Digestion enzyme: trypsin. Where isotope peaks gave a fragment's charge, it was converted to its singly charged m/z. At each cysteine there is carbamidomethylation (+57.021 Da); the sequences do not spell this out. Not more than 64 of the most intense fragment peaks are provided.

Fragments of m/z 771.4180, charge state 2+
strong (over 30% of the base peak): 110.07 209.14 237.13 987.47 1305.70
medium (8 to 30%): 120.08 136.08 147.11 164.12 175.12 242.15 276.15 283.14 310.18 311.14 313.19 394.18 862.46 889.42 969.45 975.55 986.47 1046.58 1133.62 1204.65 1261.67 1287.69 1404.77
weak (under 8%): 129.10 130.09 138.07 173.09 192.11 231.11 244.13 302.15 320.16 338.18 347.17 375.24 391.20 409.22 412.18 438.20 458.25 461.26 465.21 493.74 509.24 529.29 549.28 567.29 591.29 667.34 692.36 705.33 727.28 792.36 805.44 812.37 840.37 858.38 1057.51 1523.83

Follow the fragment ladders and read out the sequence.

At charge 2+, a precursor m/z of 771.4180 gives a neutral mass of 1540.821 Da.

The y ions, taken from the C-terminus, build up from water plus a proton (19.018):
y1 175.12: +156.10 = R
y3 375.24: +200.12 = possibly L/I + S, or T + V (order not shown)
y 692.36: +317.12 = possibly M + W (order not shown)
y 805.44: +113.08 = L/I
y 862.46: +57.02 = G
y 975.55: +113.09 = L/I
y 1046.58: +71.03 = A
y 1133.62: +87.04 = S
y 1204.65: +71.03 = A
y 1305.70: +101.05 = T
y 1404.77: +99.07 = V
Intact peptide (MH+) less the final y ion: 137.06 = H

Series: b; read from: N-terminus; start: a proton (1.007):
b2 237.13: +236.12 = possibly H + V (order not shown)
b3 338.18: +101.05 = T
b4 409.22: +71.04 = A
b6 567.29: +158.07 = possibly A + S, or G + T (order not shown)

Reading, N- to C-terminus: HVTASALGL<317.12><200.12>R (unresolved stretches are given as masses). L = Leu or Ile.

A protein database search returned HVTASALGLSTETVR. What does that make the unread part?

STE weighs 317.122, for the gap of 317.12.
TV weighs 200.116, for the gap of 200.12.
Peptide mass: 1540.821 Da (calculated).

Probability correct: 99%
Peaks accounted for: 110.07 imm(H); 173.09 internal TA; 175.12 y(1); 209.14 a(2); 237.13 b(2); 242.15 internal ALG; 338.18 b(3); 375.24 y(3); 409.22 b(4); 549.28 b(6)-18; 567.29 b(6); 692.36 y(6); 805.44 y(7); 862.46 y(8); 975.55 y(9); 1046.58 y(10); 1133.62 y(11); 1204.65 y(12); 1287.69 y(13)-18; 1305.70 y(13); 1404.77 y(14)